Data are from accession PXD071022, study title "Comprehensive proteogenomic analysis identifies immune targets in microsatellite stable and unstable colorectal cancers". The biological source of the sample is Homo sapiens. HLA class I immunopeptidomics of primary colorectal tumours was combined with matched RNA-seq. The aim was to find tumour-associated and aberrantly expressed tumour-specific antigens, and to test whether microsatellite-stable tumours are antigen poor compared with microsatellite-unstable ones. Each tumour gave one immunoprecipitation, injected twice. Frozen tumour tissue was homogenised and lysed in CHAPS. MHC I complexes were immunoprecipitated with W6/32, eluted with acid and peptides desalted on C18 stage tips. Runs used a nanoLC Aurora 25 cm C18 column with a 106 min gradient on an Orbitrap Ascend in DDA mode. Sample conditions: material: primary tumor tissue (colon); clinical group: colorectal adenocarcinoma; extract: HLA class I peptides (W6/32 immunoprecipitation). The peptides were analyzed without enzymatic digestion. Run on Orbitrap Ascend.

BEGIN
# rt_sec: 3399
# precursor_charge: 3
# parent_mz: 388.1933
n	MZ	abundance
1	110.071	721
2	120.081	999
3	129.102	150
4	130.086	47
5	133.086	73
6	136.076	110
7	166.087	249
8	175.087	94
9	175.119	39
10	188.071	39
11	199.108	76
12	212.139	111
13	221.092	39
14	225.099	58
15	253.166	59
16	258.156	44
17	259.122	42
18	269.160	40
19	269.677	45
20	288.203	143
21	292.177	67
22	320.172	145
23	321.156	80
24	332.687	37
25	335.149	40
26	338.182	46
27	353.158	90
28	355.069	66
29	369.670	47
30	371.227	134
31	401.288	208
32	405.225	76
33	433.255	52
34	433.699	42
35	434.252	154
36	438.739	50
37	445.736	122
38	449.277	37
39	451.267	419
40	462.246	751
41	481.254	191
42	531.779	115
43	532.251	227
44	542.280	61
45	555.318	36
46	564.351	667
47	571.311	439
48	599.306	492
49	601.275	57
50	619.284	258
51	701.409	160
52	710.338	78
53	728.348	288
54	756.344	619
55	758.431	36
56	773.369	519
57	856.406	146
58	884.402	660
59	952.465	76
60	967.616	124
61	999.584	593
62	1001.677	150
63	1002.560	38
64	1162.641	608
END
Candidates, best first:
1. RYPDSHQLF [0.99]
Chemical formula: C53H75N15O15; Precursor mass error: +1.2 ppm; Intensity explained: 38%; Bonds covered: 6 of 8; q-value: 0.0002; Protein match: Ras GTPase-activating protein-binding protein 2 (G3BP2, Q9UN86); Position in protein: 326-334; Protein's organism: Homo sapiens; Measured neutral mass: 1161.558 Da; Order not fixed by the main ion series: R1-Y2, P3-D4
Peak assignments:
| m/z | ion |
|---|---|
| 110.071 | immonium H |
| 120.081 | immonium F |
| 136.076 | immonium Y |
| 166.087 | y1 |
| 292.177 | a2 |
| 320.172 | b2 |
| 335.149 | internal-SHQ-H2O |
| 353.158 | internal-SHQ |
| 369.670 | b6-H2O++ |
| 433.699 | b7-H2O++ |
| 532.251 | b4 |
| 601.275 | b5-H2O |
| 619.284 | b5 |
| 728.348 | a6 |
| 756.344 | b6 |
| 856.406 | a7 |
| 884.402 | b7 |
Probable co-eluting peptide: RTFGHLLRY/3 at m/z 388.22, with b2 258.156, y2 338.182, b3 405.225, y3 451.267, b4 462.246, y4 564.351, b5 599.306, y5 701.409, y6 758.431